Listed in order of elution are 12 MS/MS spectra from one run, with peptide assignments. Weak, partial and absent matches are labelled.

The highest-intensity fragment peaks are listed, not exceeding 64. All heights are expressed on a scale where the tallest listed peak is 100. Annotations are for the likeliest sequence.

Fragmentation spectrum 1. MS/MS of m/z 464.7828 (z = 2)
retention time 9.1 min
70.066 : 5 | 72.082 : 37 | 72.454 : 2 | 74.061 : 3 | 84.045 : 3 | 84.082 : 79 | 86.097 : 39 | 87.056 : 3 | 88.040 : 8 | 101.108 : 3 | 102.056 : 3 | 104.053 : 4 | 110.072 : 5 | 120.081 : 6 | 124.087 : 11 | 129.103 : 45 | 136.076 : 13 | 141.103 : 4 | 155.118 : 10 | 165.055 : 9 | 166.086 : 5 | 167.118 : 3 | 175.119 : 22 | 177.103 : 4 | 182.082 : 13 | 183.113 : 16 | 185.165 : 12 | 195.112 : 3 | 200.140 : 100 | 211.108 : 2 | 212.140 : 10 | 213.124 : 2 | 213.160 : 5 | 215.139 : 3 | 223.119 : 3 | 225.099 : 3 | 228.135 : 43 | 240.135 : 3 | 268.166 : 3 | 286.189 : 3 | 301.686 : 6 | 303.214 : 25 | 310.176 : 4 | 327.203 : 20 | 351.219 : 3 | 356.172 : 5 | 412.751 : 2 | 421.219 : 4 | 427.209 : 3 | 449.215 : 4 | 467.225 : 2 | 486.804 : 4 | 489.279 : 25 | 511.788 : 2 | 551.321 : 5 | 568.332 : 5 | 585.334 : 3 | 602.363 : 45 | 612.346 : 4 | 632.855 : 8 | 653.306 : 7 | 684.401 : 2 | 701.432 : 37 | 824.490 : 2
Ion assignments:
| m/z | ion |
|---|---|
| 175.119 | y1 |
| 303.214 | y2 |
| 489.279 | y4 |
| 602.363 | y5 |
| 301.686 | y5++ |
| 701.432 | y6 |
| 351.219 | y6++ |
| 228.135 | b2 |
| 327.203 | b3 |
| 286.189 | y2-NH3 |
| 585.334 | y5-NH3 |
| 684.401 | y6-NH3 |
| 211.108 | b2-NH3 |
| 310.176 | b3-NH3 |
| 87.056 | a1 |
| 200.140 | a2 |
| 185.165 | internal LV-CO |
| 213.160 | internal LV |
| 72.082 | Imm-V |
| 84.045 | Imm-E-H2O |
| 84.082 | Imm-K-NH3 |
| 86.097 | Imm-L/I |
| 101.108 | Imm-K |
| 102.056 | Imm-E |
Proposed sequence: NLVLGEKR
Match probability: 90%
Could also be: none

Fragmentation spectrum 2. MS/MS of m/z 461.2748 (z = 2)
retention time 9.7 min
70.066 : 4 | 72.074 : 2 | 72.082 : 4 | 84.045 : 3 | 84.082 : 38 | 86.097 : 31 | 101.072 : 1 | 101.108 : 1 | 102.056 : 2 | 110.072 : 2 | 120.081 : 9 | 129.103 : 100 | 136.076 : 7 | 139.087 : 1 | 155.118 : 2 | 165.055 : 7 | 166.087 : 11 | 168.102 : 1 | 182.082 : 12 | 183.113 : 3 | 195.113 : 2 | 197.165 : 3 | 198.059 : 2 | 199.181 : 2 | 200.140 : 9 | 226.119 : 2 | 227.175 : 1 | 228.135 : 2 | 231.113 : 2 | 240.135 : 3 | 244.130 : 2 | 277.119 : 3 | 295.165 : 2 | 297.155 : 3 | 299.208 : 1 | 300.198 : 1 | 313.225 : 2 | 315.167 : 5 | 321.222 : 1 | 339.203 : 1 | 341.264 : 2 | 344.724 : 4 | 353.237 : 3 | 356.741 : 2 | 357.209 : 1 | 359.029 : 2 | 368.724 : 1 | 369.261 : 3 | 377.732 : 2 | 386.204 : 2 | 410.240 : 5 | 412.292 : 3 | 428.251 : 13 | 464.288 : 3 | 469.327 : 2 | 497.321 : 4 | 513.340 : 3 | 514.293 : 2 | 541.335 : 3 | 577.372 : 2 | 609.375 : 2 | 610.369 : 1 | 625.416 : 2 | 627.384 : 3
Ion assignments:
| m/z | ion |
|---|---|
| 182.082 | y1 |
| 295.165 | y2 |
| 200.140 | b2 |
| 386.204 | b4 |
| 627.384 | b6 |
| 183.113 | b2-NH3 |
| 609.375 | b6-H2O |
| 84.082 | Imm-K-NH3 |
| 86.097 | Imm-L/I |
| 101.108 | Imm-K |
| 136.076 | Imm-Y |
Proposed sequence: AKADKIIY
Match probability: 80%
Could also be: none

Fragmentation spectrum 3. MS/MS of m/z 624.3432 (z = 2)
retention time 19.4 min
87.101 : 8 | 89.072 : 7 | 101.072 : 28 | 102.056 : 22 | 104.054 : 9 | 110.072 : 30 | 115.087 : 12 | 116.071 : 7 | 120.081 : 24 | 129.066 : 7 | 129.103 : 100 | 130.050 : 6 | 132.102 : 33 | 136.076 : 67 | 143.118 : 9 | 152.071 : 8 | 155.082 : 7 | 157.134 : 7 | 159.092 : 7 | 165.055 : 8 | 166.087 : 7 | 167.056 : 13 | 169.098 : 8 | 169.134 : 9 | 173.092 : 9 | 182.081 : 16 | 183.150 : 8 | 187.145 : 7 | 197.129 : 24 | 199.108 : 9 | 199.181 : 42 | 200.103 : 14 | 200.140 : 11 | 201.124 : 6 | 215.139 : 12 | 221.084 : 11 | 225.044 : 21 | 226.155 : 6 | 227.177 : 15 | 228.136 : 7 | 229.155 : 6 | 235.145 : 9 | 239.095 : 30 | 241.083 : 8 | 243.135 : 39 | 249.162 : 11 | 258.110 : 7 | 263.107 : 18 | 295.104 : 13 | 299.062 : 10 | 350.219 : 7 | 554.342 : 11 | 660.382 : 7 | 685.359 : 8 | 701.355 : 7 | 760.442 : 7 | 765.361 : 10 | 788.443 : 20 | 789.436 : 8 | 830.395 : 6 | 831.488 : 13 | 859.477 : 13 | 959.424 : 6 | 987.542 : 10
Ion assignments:
| m/z | ion |
|---|---|
| 132.102 | y1 |
| 660.382 | b5 |
| 788.443 | b6 |
| 859.477 | b7 |
| 987.542 | b8 |
| 243.135 | y2-H2O |
| 249.162 | a2 |
| 831.488 | a7 |
| 101.072 | Imm-Q |
| 102.056 | Imm-E |
| 136.076 | Imm-Y |
Proposed sequence: YIRNLQAQEL
Match probability: 90%
Could also be: none
Protein match: Putative Type IV pili biogenesis protein PilQ (NITMOv2_1246, A0A0K2G9X9)

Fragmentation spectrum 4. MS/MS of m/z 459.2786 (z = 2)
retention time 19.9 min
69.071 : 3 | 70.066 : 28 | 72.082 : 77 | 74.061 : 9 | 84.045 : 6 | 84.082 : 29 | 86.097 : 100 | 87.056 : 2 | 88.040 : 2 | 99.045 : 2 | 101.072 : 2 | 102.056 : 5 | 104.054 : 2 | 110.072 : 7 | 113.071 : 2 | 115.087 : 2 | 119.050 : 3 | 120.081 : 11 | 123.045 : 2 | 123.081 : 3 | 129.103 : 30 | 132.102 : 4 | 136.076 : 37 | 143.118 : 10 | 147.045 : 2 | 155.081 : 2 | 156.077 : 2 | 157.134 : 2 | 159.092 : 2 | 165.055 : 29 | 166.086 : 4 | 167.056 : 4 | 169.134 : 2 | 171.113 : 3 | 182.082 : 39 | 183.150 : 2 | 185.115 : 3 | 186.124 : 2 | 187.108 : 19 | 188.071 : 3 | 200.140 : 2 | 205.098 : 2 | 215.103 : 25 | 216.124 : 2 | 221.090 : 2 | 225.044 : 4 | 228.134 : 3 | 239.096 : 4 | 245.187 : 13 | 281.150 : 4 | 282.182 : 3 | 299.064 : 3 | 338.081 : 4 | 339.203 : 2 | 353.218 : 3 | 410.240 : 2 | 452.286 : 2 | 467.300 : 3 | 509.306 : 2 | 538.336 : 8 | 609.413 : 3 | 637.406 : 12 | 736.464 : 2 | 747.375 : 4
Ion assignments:
| m/z | ion |
|---|---|
| 182.082 | y1 |
| 281.150 | y2 |
| 186.124 | b2 |
| 467.300 | b5 |
| 538.336 | b6 |
| 637.406 | b7 |
| 609.413 | a7 |
| 143.118 | internal AV-CO |
| 155.081 | internal GP |
| 171.113 | internal AV |
| 282.182 | internal PLA |
| 339.203 | internal GPLA |
| 353.218 | internal PLAA |
| 452.286 | internal PLAAV |
| 70.066 | Imm-P |
| 72.082 | Imm-V |
| 84.082 | Imm-K-NH3 |
| 86.097 | Imm-L/I |
| 136.076 | Imm-Y |
Proposed sequence: KGPLAAVVY
Match probability: 90%
Could also be: none
Protein match: Inosine-5'-monophosphate dehydrogenase (guaB, A0A0K2G9X3)

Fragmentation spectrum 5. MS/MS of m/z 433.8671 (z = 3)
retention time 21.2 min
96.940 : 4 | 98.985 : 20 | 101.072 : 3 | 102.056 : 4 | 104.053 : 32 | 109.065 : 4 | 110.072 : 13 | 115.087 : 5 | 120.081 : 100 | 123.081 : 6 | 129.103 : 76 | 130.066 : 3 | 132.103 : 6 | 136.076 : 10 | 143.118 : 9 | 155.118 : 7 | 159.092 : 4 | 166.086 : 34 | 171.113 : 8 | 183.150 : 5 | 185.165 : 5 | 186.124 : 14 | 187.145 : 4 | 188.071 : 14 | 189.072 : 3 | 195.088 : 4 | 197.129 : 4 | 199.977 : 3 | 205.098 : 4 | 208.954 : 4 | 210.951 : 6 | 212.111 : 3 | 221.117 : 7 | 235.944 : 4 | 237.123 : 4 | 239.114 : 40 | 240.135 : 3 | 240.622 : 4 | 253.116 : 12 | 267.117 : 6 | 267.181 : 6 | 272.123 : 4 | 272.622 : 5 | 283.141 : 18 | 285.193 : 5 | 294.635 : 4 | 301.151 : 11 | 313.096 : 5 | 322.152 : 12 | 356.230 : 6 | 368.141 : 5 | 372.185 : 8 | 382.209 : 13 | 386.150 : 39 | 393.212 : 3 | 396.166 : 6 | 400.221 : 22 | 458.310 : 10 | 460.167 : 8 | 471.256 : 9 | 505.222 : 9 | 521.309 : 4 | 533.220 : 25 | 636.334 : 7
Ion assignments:
| m/z | ion |
|---|---|
| 166.086 | y1 |
| 237.123 | y2 |
| 521.309 | y5 |
| 636.334 | y6 |
| 239.114 | b2 |
| 386.150 | b3 |
| 533.220 | b4 |
| 267.117 | b4++ |
| 322.152 | b3-CH4SO |
| 368.141 | b3-H2O |
| 505.222 | a4 |
| 143.118 | internal VA-CO |
| 171.113 | internal VA |
| 186.124 | internal GK |
| 285.193 | internal GKV |
| 301.151 | internal DGK |
| 356.230 | internal GKVA |
| 400.221 | internal DGKV |
| 104.053 | Imm-M |
| 110.072 | Imm-H |
| 120.081 | Imm-F |
Proposed sequence: THM(+15.99)FMDGKVAF
Match probability: 95%
Could also be: none
Protein match: Alginate export domain-containing protein (NITMOv2_4425, A0A0K2GIM6)

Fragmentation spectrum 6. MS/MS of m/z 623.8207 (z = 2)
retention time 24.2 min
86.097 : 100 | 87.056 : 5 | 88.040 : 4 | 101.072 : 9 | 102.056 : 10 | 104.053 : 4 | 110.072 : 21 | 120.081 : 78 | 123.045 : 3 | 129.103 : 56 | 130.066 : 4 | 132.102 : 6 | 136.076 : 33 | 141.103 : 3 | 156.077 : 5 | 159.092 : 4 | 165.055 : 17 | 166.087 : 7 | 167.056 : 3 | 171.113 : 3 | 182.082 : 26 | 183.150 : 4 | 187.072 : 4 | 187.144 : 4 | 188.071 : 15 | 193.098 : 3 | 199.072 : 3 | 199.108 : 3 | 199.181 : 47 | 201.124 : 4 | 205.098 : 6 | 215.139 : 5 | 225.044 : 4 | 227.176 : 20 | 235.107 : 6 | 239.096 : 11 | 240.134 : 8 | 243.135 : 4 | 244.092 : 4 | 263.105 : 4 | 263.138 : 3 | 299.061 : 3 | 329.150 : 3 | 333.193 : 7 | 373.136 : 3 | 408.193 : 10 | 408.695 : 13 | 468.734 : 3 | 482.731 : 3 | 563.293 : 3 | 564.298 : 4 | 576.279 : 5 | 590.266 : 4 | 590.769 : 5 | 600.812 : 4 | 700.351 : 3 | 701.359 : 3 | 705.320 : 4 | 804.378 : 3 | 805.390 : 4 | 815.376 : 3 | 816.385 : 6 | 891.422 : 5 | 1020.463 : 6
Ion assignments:
| m/z | ion |
|---|---|
| 205.098 | y1 |
| 333.193 | y2 |
| 576.279 | y5 |
| 705.320 | y6 |
| 891.422 | y8 |
| 1020.463 | y9 |
| 227.176 | b2 |
| 199.181 | a2 |
| 244.092 | internal EGG |
| 373.136 | internal EGGE |
| 86.097 | Imm-L/I |
| 102.056 | Imm-E |
| 159.092 | Imm-W |
Proposed sequence: LLESVEGGEKW
Match probability: 98%
Could also be: none
Protein match: Anthranilate synthase component 1 (trpE, A0A0K2GCN8)

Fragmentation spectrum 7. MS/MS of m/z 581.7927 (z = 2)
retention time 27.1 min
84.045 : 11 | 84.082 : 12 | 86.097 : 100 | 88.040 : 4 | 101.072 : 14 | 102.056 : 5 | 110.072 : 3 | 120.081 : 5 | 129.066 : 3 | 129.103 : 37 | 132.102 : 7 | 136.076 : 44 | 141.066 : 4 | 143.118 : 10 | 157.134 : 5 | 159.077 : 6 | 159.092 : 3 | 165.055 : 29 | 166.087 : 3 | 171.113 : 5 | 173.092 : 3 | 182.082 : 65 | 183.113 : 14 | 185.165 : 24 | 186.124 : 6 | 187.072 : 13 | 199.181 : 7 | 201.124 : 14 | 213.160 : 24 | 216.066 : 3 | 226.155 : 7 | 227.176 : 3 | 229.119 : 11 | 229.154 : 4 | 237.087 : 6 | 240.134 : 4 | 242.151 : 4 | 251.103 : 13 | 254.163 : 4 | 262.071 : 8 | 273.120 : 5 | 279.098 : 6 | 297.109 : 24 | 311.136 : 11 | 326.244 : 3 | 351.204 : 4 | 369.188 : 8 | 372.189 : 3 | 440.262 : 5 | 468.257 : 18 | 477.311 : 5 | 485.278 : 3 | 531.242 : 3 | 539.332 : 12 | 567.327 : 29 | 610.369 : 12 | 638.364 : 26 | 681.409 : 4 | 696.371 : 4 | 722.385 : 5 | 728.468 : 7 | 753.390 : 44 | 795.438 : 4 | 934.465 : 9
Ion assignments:
| m/z | ion |
|---|---|
| 182.082 | y1 |
| 297.109 | y2 |
| 934.465 | y8 |
| 229.119 | b2 |
| 696.371 | b6 |
| 795.438 | b7 |
| 279.098 | y2-H2O |
| 201.124 | a2 |
| 369.188 | internal DPR |
| 468.257 | internal PRDV |
| 567.327 | internal PRDVV |
| 638.364 | internal PRDVVA |
| 86.097 | Imm-L/I |
| 88.040 | Imm-D |
| 136.076 | Imm-Y |
Proposed sequence: LDPRDVVADY
Match probability: 85%
Could also be: none

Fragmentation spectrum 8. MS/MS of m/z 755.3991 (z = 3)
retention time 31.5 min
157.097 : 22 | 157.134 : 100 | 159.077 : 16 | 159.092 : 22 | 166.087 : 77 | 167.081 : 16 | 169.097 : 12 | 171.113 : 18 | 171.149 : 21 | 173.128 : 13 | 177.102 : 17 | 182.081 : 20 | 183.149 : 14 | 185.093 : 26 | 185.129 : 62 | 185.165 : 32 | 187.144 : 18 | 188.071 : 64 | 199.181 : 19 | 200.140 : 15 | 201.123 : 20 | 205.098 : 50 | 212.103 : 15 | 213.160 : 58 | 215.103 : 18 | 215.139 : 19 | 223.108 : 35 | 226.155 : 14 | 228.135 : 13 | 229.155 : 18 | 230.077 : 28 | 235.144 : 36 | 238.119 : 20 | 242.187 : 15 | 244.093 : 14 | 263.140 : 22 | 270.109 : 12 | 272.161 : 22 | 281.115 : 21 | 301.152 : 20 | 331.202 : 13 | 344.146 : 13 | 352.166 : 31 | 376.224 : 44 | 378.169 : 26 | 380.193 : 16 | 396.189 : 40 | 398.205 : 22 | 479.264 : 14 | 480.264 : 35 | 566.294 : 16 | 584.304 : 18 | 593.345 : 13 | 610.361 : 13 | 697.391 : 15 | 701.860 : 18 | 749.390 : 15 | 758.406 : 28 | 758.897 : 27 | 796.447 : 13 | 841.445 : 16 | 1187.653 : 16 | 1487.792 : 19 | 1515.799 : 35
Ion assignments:
| m/z | ion |
|---|---|
| 166.087 | y1 |
| 223.108 | y2 |
| 749.390 | y8 |
| 230.077 | b3 |
| 701.860 | b14++ |
| 1515.799 | b15 |
| 758.406 | b15++ |
| 205.098 | y2-H2O |
| 841.445 | b17-H2O++ |
Proposed sequence: GGDVGYKQRGDVLGLPSAGTIGF
Match probability: 60%
Could also be: none

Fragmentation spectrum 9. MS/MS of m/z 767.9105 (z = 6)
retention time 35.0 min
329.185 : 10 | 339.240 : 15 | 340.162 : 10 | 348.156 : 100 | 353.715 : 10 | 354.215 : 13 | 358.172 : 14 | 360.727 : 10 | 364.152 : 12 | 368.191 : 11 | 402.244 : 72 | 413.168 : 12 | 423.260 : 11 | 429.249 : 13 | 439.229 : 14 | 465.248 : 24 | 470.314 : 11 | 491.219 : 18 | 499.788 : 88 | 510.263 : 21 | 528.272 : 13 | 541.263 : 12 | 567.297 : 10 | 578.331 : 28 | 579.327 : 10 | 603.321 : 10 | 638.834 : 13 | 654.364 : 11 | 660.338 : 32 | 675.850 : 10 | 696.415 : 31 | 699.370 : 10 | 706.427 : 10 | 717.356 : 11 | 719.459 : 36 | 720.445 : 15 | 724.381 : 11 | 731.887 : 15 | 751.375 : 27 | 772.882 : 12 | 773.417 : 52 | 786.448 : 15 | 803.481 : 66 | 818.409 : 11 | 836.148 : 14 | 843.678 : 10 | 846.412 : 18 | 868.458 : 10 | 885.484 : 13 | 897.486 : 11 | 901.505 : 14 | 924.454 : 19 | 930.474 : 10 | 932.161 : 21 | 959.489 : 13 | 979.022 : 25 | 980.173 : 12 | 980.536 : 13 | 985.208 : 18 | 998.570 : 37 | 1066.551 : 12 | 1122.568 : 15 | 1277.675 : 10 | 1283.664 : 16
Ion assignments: none
Proposed sequence: no confident match

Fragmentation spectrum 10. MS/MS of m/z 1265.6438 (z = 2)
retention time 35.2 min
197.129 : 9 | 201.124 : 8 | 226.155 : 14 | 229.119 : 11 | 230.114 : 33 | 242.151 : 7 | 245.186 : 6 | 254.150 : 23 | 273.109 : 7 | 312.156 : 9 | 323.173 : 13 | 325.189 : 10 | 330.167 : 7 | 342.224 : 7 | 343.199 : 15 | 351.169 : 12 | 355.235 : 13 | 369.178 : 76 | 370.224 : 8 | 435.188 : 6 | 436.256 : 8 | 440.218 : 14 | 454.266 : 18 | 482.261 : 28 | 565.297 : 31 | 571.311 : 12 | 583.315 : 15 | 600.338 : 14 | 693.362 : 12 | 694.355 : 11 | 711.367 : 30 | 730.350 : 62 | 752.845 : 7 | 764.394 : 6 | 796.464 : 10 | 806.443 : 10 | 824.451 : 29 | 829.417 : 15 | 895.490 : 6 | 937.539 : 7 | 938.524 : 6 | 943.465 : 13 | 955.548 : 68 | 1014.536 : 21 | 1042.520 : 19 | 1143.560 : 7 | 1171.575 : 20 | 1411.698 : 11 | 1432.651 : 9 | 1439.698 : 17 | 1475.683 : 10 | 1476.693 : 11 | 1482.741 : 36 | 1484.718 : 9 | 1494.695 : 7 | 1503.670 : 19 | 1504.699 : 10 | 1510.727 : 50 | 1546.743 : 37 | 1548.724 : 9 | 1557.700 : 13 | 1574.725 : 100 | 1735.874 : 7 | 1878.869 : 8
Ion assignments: none
Proposed sequence: no confident match

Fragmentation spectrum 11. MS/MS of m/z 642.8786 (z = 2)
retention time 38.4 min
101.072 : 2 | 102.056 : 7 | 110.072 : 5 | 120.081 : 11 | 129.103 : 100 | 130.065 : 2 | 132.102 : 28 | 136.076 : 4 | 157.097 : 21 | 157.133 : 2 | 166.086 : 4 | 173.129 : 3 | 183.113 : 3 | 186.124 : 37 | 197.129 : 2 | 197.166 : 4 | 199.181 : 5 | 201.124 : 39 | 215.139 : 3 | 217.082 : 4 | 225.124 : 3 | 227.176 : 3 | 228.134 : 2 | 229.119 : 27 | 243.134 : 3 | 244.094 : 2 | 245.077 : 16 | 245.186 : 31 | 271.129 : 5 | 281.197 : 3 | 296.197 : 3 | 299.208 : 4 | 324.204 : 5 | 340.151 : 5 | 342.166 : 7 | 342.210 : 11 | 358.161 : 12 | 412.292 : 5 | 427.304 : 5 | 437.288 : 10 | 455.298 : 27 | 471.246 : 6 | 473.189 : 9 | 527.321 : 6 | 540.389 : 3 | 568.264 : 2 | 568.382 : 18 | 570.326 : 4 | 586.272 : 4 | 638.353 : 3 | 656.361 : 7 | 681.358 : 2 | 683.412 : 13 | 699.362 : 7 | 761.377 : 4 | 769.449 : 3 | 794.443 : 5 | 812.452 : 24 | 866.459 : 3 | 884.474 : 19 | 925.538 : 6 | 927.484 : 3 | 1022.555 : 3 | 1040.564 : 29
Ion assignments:
| m/z | ion |
|---|---|
| 132.102 | y1 |
| 245.186 | y2 |
| 157.097 | b2 |
| 342.210 | b4 |
| 455.298 | b5 |
| 568.382 | b6 |
| 683.412 | b7 |
| 812.452 | b8 |
| 925.538 | b9 |
| 1040.564 | b10 |
| 227.176 | y2-H2O |
| 699.362 | y6-H2O |
| 324.204 | b4-H2O |
| 437.288 | b5-H2O |
| 794.443 | b8-H2O |
| 1022.555 | b10-H2O |
| 129.103 | a2 |
| 186.124 | a3 |
| 427.304 | a5 |
| 540.389 | a6 |
| 201.124 | internal LD-CO |
| 215.139 | internal EL-CO |
| 217.082 | internal DE-CO |
| 225.124 | internal EL-H2O |
| 229.119 | internal LD |
| 243.134 | internal EL |
| 245.077 | internal DE |
| 299.208 | internal GKI |
| 340.151 | internal LDE-H2O |
| 358.161 | internal LDE |
| 412.292 | internal GKIL |
| 471.246 | internal ILDE |
| 473.189 | internal DELD |
| 102.056 | Imm-E |
Proposed sequence: GVGKILDELDLL
Match probability: 99%
Could also be: none
Protein match: Cell shape-determining protein MreB (mreB, A0A0K2G8L5)

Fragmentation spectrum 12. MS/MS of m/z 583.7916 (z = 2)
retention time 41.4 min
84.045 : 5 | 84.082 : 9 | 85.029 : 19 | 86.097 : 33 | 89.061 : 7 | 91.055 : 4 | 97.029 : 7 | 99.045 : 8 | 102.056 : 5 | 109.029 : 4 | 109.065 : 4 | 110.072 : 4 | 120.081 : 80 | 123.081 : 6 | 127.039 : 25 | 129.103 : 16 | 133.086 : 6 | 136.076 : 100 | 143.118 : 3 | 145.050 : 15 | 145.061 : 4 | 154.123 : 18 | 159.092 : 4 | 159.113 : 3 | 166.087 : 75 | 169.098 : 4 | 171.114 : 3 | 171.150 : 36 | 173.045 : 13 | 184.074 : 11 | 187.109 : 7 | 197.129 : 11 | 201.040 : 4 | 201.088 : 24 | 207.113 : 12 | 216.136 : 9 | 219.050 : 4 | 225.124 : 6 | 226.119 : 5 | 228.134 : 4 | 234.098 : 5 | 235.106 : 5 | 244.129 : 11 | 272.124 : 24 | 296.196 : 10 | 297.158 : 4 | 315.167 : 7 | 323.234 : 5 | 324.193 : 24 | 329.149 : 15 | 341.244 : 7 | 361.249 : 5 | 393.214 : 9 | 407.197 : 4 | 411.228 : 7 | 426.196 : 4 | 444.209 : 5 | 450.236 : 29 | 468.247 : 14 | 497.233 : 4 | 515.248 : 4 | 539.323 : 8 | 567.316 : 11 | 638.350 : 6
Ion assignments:
| m/z | ion |
|---|---|
| 166.087 | y1 |
| 329.149 | y2 |
| 225.124 | b2 |
| 324.193 | b3 |
| 411.228 | b4 |
| 468.247 | b5 |
| 567.316 | b6 |
| 638.350 | b7 |
| 207.113 | b2-H2O |
| 393.214 | b4-H2O |
| 450.236 | b5-H2O |
| 84.045 | a1 |
| 197.129 | a2 |
| 296.196 | a3 |
| 539.323 | a6 |
| 143.118 | internal VA-CO |
| 145.061 | internal SG |
| 159.113 | internal VS-CO |
| 169.098 | internal VS-H2O |
| 171.114 | internal VA |
| 187.109 | internal VS |
| 201.088 | internal AE |
| 226.119 | internal VSG-H2O |
| 228.134 | internal GVA |
| 235.106 | internal AY |
| 244.129 | internal VSG |
| 272.124 | internal AEA |
| 315.167 | internal SGVA |
| 86.097 | Imm-L/I |
| 102.056 | Imm-E |
| 120.081 | Imm-F |
| 136.076 | Imm-Y |
Proposed sequence: (-17.03)-QLVSGVAEAYF
Match probability: 99%
Could also be: none
Protein match: RND efflux system, outer membrane factor lipoprotein (ttgC, A0A0K2G6B8)

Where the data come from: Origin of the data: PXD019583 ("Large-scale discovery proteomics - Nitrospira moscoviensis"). The analysed material came from Nitrospira moscoviensis. Sample details: strain: M-1; genome: NZ_CP011801.1; material: cells; medium: NOB mineral salts medium with nitrite; setting: membrane bioreactor, steady state; extract: membrane protein fraction (DDM solubilised). Proteolytic enzyme: chymotrypsin. Instrument: Q Exactive.